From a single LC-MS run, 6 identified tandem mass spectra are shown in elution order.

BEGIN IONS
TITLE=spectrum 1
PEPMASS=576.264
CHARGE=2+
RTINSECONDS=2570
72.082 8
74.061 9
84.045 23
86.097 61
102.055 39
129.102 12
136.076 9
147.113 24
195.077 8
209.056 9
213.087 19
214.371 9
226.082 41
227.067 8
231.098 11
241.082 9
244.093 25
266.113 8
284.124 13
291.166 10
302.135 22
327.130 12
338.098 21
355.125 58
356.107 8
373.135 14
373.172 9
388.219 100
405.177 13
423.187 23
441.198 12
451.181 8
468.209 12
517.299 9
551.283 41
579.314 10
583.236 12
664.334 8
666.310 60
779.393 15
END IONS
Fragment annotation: imm E-H2O (84.05); imm L/I (86.10); a1 (102.06); y1-H2O (129.10); imm Y (136.08); y1 (147.11); b2-H2O (226.08); b2-NH3 (227.07); b2 (244.09); y3 (291.17); b3-H2O (355.13); b3-NH3 (356.11); b3 (373.14); y4 (388.22); int YPGS (405.18); b4-H2O (468.21); y5 (551.28); b5-H2O (583.24); y6 (666.31); y7 (779.39)
Ranked matches:
#1 ENELDYPGSK (confidence 0.99)
From protein: chitinase (CNAG_03412, J9VT91)

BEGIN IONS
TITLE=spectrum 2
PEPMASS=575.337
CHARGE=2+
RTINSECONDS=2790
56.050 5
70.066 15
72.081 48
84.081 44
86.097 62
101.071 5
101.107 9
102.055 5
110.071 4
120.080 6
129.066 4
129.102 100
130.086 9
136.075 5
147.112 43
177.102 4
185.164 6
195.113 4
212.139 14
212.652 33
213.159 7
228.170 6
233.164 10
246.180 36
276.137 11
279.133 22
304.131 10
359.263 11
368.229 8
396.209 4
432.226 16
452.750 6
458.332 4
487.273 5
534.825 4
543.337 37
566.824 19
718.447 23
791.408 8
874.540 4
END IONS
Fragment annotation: imm P (70.07); imm V (72.08); imm K-NH3 (84.08); imm L/I (86.10); a1 (101.11); y1-H2O (129.10); y1-NH3 (130.09); imm Y (136.08); y1 (147.11); int VI-CO (185.16); b2-CH4SO (212.14); int VI (213.16); y2-H2O (228.17); y2 (246.18); b2 (276.14); int M[Oxidation]GV (304.13); y3 (359.26); b4-CH4SO (368.23); b7++ (396.21); b4 (432.23); b8++ (452.75); y4 (458.33); precursor-CH4SO++ (543.34); precursor-NH3++ (566.82); y6 (718.45); b7 (791.41); y8 (874.54)
Ranked matches:
#1 KM[Oxidation]GVPYVIVK (confidence 0.99)
From protein: 60S ribosomal protein L8 (CNAG_05555, J9VX05)

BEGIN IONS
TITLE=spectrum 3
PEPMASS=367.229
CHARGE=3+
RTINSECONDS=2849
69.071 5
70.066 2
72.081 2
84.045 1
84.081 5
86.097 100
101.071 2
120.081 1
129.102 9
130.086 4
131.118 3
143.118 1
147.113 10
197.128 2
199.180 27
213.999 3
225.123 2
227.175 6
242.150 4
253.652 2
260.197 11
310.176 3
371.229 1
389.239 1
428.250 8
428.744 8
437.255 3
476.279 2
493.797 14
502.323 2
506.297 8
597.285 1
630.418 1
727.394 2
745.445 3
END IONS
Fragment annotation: imm E-H2O (84.05); imm K-NH3 (84.08); imm L/I (86.10); imm Q (101.07); y1-H2O (129.10); y1-NH3 (130.09); y1 (147.11); a2 (199.18); b2 (227.18); int LQ (242.15); y2 (260.20); y3-H2O (371.23); y3 (389.24); y7-H2O++ (428.25); y7-NH3++ (428.74); y7++ (437.26); y8++ (493.80); y4 (502.32); y5 (630.42); y6 (745.45)
Ranked matches:
#1 ILQDKLEIK (confidence 0.99)
From protein: ubiquitinyl hydrolase 1 (CNAG_05650, J9W030)

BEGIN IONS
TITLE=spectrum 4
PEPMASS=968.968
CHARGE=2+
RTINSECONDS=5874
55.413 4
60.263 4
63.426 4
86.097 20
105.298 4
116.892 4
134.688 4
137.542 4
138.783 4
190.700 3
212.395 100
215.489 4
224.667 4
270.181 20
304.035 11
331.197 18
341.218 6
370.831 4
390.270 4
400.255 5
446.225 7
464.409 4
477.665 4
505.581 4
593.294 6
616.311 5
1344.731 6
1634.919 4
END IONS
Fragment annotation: imm L/I (86.10); b3 (270.18); y3 (331.20); b4 (341.22); y4 (446.23); y5 (593.29); b7 (616.31)
Ranked matches:
#1 GVLASGMETGEVNVFDPSK (confidence 0.90)
From protein: Protein transport protein SEC31 (CNAG_04803, J9VT51)

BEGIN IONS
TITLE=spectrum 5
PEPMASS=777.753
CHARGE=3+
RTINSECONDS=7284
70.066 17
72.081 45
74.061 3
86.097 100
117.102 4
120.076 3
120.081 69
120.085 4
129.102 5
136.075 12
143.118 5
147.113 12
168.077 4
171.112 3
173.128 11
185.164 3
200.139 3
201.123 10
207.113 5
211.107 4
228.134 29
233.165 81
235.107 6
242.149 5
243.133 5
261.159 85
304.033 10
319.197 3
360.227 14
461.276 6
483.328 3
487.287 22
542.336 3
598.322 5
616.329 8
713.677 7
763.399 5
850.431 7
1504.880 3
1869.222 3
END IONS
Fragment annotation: imm P (70.07); imm V (72.08); y1++ (74.06); imm L/I (86.10); imm F (120.08); y1-H2O (129.10); imm Y (136.08); y1 (147.11); y2-H2O (200.14); y2-NH3 (201.12); int FS-CO (207.11); a2 (233.17); int FS (235.11); b2 (261.16); y3 (319.20); b3 (360.23); b4 (461.28); y5 (487.29); y6-H2O (598.32); y6 (616.33); y7 (763.40); y8 (850.43)
Ranked matches:
#1 FLVTGYRPSLSIFSFEPATAK (confidence 0.90)
From protein: Isomerase YbhE (CNAG_02655, J9VKT1)

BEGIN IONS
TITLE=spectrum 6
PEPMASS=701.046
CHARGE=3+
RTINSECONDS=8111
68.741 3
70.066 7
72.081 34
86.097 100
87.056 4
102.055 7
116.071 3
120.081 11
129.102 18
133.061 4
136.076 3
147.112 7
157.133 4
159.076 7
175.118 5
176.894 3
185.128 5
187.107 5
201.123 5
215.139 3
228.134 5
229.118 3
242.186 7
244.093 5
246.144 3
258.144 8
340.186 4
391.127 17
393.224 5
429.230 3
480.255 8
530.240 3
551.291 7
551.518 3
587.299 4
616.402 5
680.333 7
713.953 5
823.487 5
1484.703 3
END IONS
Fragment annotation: imm P (70.07); imm L/I (86.10); imm N (87.06); imm E (102.06); imm F (120.08); int AS (159.08); y1 (175.12); int LN (228.13); b2 (242.19); int NE (244.09); int IPE (340.19); y3 (393.22); y4 (480.26); y5 (551.29); y6 (680.33); b7 (823.49)
Ranked matches:
#1 KIPELIEILNEEEASFAR (confidence 0.90)
From protein: Alanine--tRNA ligase (ALA1, J9VWG2)

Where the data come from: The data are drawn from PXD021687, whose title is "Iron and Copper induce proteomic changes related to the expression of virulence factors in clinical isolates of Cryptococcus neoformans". Sample species: Cryptococcus neoformans VNI. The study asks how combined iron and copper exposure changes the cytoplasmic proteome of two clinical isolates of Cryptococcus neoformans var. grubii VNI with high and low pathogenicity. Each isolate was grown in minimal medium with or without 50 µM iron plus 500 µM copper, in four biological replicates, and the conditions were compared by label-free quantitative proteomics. Sample details: strain: clinical isolate 2807 (VNI); material: cytoplasmic protein extract of yeast cells; medium: minimal medium. Cleaved with trypsin. The peptides were measured on Q Exactive HF.